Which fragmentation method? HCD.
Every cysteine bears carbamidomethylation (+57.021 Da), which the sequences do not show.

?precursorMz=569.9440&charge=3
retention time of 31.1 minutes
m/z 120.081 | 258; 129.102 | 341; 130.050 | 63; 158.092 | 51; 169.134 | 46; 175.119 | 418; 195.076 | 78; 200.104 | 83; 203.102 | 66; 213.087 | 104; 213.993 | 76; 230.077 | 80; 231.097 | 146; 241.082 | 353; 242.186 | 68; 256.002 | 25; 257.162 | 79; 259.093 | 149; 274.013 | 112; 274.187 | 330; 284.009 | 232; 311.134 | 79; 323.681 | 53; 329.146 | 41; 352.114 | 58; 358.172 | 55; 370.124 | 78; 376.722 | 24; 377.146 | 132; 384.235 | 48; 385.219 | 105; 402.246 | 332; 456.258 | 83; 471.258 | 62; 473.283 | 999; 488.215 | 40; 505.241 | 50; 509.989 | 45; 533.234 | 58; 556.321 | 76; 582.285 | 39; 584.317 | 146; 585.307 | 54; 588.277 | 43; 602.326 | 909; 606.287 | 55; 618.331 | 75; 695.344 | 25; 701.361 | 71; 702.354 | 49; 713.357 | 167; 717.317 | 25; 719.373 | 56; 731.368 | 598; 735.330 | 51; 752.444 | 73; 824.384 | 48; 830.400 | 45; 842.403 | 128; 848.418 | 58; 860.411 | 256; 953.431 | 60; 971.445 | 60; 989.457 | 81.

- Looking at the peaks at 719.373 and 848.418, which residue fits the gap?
  A difference of 129.045 is observed; it matches glutamate (E), residue mass 129.043.

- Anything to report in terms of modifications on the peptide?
  No, none.

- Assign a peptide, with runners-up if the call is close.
  IKNDFTEEEEAQVR
Match probability: 98%

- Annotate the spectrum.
  immonium F (120.081); y1-NH3 (158.092); y1 (175.119); int(AQ) (200.104); int(TE-CO) (203.102); int(TE-H2O) (213.087); int(ND) (230.077); int(TE) (231.097); int(EE-H2O) (241.082); b2 (242.186); y2-NH3 (257.162); int(EE) (259.093); y2 (274.187); int(EAQ-H2O) (311.134); int(EAQ) (329.146); int(KND) (358.172); int(NDF) (377.146); y3-H2O (384.235); y3-NH3 (385.219); y3 (402.246); y4-NH3 (456.258); b4 (471.258); y4 (473.283); int(KNDF) (505.241); y5-H2O (584.317); y5 (602.326); b5 (618.331); b6-H2O (701.361); y6-H2O (713.357); b6 (719.373); y6 (731.368); b7-H2O (830.400); y7-H2O (842.403); b7 (848.418); y7 (860.411); y8-H2O (971.445); y8 (989.457)

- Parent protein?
  S-phase kinase-associated protein 1 (SKP1, P63208), residues 141 to 154.

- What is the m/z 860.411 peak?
  At m/z 860.411 the ion is y7, which denotes the last 7 residues (EEEAQVR), charge 1+.

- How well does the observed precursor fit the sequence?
  m/z calculated: 569.9443. Resulting error: -0.6 ppm.